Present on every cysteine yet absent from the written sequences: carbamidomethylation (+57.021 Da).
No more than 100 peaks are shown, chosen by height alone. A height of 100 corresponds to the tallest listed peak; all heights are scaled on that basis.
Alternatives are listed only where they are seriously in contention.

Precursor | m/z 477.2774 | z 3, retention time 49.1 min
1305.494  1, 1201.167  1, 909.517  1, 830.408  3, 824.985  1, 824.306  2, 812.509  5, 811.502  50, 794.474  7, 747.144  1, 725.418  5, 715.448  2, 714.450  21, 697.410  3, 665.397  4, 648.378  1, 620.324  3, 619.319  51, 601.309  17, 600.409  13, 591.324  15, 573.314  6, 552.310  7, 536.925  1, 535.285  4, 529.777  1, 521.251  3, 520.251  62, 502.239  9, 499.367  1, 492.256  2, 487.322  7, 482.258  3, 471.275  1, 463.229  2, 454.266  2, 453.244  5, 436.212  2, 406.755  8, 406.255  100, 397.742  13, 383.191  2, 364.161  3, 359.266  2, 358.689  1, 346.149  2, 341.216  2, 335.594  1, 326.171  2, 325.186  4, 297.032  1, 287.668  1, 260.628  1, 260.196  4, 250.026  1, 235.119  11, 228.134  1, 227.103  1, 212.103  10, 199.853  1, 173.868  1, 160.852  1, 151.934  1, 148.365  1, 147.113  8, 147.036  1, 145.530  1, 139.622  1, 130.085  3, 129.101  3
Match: HPEVGVPNLQVIK, near certain
Mods: none | Monoisotopic mass: 1428.8089 Da | Precursor error: +1.0 ppm | Share of listed intensity explained: 91% | Backbone bonds with an ion: 11 of 12 | Order not fixed by the main ion series: H1-P2
Peaks accounted for:
129.101 y1-H2O
130.085 y1-NH3
147.113 y1
212.103 PN internal
227.103 PE internal
228.134 NL internal
235.119 b2
260.196 y2
260.628 b5^2
325.186 PNL internal
326.171 PEV internal
341.216 LQV internal
346.149 b3-H2O
358.689 b7^2
359.266 y3
364.161 b3
383.191 PEVG internal
397.742 y7-NH3^2
406.255 y7^2
406.755 y7^2 iso1
453.244 PNLQ internal
463.229 b4
471.275 p-H2O^3
482.258 PEVGV internal
487.322 y4
492.256 a5
502.239 b5-H2O
520.251 b5
521.251 b5 iso1
552.310 PNLQV internal
591.324 a6
600.409 y5
601.309 b6-H2O
619.319 b6
620.324 b6 iso1
665.397 PNLQVI internal
714.450 y6
715.448 y6 iso1
794.474 y7-NH3
811.502 y7
812.509 y7 iso1
830.408 b8

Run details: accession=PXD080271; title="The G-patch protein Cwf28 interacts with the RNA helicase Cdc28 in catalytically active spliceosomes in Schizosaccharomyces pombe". The origin of the sample is Schizosaccharomyces pombe. Sample conditions: strain: h- cwf28-TAP::KanMX4; genotype: Cwf28 C-terminally TAP-tagged; material: tandem affinity purification eluate from cells; treatment: bait: Cwf28-TAP; medium: YE + 5S, 32 °C; extract: tandem affinity purification, tryptic digest. Digestion was done with trypsin. For these measurements the instrument was LTQ Orbitrap Elite and fragmentation was done by HCD.